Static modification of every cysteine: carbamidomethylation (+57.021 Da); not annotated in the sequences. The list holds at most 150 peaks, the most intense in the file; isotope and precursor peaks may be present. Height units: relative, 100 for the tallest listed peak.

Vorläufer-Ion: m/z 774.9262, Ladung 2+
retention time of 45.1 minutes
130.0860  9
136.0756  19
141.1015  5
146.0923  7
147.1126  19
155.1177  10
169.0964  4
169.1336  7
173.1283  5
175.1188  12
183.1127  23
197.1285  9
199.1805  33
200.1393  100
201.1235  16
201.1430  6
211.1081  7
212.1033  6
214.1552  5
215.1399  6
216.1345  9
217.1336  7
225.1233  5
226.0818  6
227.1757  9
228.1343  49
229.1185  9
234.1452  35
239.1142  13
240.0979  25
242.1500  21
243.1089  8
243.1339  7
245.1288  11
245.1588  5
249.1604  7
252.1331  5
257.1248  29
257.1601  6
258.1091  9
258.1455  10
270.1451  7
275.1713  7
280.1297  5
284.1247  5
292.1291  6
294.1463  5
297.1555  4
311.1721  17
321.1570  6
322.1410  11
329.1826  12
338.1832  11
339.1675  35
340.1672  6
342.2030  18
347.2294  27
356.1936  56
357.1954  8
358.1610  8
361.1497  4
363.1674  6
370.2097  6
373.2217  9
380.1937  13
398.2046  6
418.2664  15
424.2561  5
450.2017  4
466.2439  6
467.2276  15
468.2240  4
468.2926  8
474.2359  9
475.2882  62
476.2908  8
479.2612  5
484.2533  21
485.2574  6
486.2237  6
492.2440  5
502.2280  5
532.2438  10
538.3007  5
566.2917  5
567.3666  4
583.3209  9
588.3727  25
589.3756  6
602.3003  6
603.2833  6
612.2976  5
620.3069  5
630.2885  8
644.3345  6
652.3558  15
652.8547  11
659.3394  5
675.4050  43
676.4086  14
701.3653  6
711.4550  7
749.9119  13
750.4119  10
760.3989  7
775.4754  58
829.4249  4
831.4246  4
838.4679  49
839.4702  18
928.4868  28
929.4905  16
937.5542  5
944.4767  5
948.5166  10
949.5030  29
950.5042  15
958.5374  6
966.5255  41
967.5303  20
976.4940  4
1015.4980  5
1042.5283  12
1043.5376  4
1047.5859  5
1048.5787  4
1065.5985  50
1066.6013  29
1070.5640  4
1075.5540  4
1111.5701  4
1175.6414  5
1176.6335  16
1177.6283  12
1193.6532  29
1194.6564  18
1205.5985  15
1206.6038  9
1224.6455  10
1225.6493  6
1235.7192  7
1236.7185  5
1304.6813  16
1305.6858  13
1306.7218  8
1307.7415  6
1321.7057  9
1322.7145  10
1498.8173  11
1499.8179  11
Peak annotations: 147.1126 -> y1+, 234.1452 -> y2+, 347.2294 -> y3+, 418.2664 -> y4+, 475.2882 -> y5+, 588.3727 -> y6+, 675.4050 -> y7+, 838.4679 -> y8+, 966.5255 -> y9+, 1065.5985 -> y10+, 1193.6532 -> y11+, 1321.7057 -> y12+, 228.1343 -> b2+, 356.1936 -> b3+, 484.2533 -> b4+, 583.3209 -> b5+, 130.0860 -> y1-NH3+, 216.1345 -> y2-H2O+, 948.5166 -> y9-H2O+, 949.5030 -> y9-NH3+, 1047.5859 -> y10-H2O+, 1175.6414 -> y11-H2O+, 1176.6335 -> y11-NH3+, 1304.6813 -> y12-NH3+, 652.3558 -> y12-H2O++, 211.1081 -> b2-NH3+, 338.1832 -> b3-H2O+, 339.1675 -> b3-NH3+, 466.2439 -> b4-H2O+, 467.2276 -> b4-NH3+, 566.2917 -> b5-NH3+, 200.1393 -> a2+, 173.1283 -> int SI-CO, 183.1127 -> int SI-H2O, 201.1235 -> int SI, 214.1552 -> int LQ-CO, 242.1500 -> int LQ, 257.1248 -> int QQ, 258.1455 -> int SIG, 292.1291 -> int QY, 329.1826 -> int SIGA, 370.2097 -> int LQQ, 492.2440 -> int QYSI, 136.0756 -> immonium Y, 201.1430 -> a2+ isotope, 340.1672 -> b3-NH3+ isotope, 357.1954 -> b3+ isotope, 476.2908 -> y5+ isotope, 485.2574 -> b4+ isotope, 589.3756 -> y6+ isotope, 652.8547 -> y12-H2O++ isotope, 676.4086 -> y7+ isotope, 839.4702 -> y8+ isotope, 950.5042 -> y9-NH3+ isotope, 967.5303 -> y9+ isotope, 1066.6013 -> y10+ isotope, 1177.6283 -> y11-NH3+ isotope, 1194.6564 -> y11+ isotope, 1305.6858 -> y12-NH3+ isotope, 1322.7145 -> y12+ isotope
Call: NLQQVQYSIGALSK, near certain
Modifications: none; Formula: C68H113N19O22; Mass error: +4.6 ppm; Share of listed intensity explained: 61%; Order taken from the database: N1-L2

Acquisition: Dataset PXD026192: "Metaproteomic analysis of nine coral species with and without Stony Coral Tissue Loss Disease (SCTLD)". Metaproteomic survey of the coral holobiont in nine reef-building coral species sampled as apparently healthy colonies or colonies with Stony Coral Tissue Loss Disease (SCTLD), to find molecular traits of disease progression shared across species. The runs here cover six species. Sample details: organism: Dichocoenia stokesii; material: coral nubbin (tissue with skeleton). The proteins underwent trypsin digestion. MS used: Orbitrap Fusion Lumos.